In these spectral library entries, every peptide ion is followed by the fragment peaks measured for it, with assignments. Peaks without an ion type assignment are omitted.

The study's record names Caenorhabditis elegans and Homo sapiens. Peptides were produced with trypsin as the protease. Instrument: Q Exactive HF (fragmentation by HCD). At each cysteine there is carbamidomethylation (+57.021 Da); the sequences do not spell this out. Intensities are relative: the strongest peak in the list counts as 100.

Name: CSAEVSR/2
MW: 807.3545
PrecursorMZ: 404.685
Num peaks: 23
72.081 55 Imm-V
84.045 18 Imm-E-H2O
102.056 24 Imm-E
112.087 12 Imm-R-NH3
133.043 100 a1
158.092 17 y1-NH3
175.119 87 y1
220.076 56 a2
230.060 14 b2-H2O
245.124 25 y2-NH3
248.070 21 b2
262.152 36 y2
288.120 10 int(SAE)
301.096 13 b3-H2O
319.107 12 b3
344.193 9 y3-NH3
361.216 54 y3
387.186 72 int(SAEV)
395.680 9 p-H2O 2+
472.253 17 y4-H2O
490.262 50 y4
561.300 87 y5
648.333 60 y6
How sure: 0.99

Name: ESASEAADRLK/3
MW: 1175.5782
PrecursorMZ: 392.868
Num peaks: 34
84.045 60 Imm-E-H2O
84.081 38 Imm-K-NH3
86.097 45 Imm-L/I
102.055 67 a1
115.087 15 int(AA-CO)
129.102 56 y1-H2O
130.087 40 y1-NH3
131.082 63 int(SA-CO)
141.066 20 int(SA-H2O)
143.081 11 int(AA)
147.113 68 y1
159.077 51 int(SA)
173.092 14 int(EA-CO)
189.087 88 a2
199.072 52 b2-H2O
201.088 23 int(EA)
217.082 86 b2
260.197 32 y2
270.108 26 b3-H2O
288.118 25 b3
301.684 16 y5 2+
337.203 43 y6 2+
357.140 8 b4-H2O
401.725 16 y7 2+
414.209 8 int(AADR)
416.299 27 y3
445.240 63 y8 2+
480.756 20 y9 2+
531.324 32 y4
602.363 67 y5
656.367 8 y6-NH3
673.401 100 y6
802.437 14 y7
889.470 12 y8
How sure: 0.99

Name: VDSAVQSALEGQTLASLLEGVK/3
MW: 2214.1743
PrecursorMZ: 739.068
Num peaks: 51
157.133 7 int(AL-CO)
159.077 11 int(SA)
185.129 9 int(AL)
186.087 17 int(GQ)
187.108 13 a2
187.144 18 int(TL-CO)
215.103 29 b2
215.139 16 int(TL)
216.098 9 int(QS)
228.134 12 int(VQ)
243.134 20 int(LE)
254.150 11 int(SAL-H2O)
256.093 16 int(DSA-H2O)
258.145 12 int(SAV)
269.124 16 int(QSA-H2O)
272.160 16 int(SAL)
274.103 19 int(DSA)
284.124 22 b3-H2O
287.135 18 int(QSA)
297.119 9 int(EGQ-H2O)
300.155 12 int(LEG)
302.134 20 b3
303.202 39 y3
314.171 6 int(ALE)
315.129 6 int(EGQ)
345.177 10 a4
355.161 35 b4-H2O
373.171 53 b4
386.203 7 int(SAVQ)
400.220 8 int(QSAL)
401.206 8 int(SALE)
414.236 9 y4-H2O
432.245 31 y4
444.248 9 a5
454.226 7 b5-H2O
472.239 19 b5
545.331 30 y5
600.298 13 b6
658.415 18 y6
669.320 10 b7-H2O
687.331 9 b7
745.446 62 y7
758.368 10 b8
816.484 100 y8
871.452 6 b9
929.569 39 y9
1030.616 33 y10
1197.680 11 y12-H2O
1215.697 13 y12
1326.723 8 y13-H2O
1344.731 7 y13
How sure: 0.99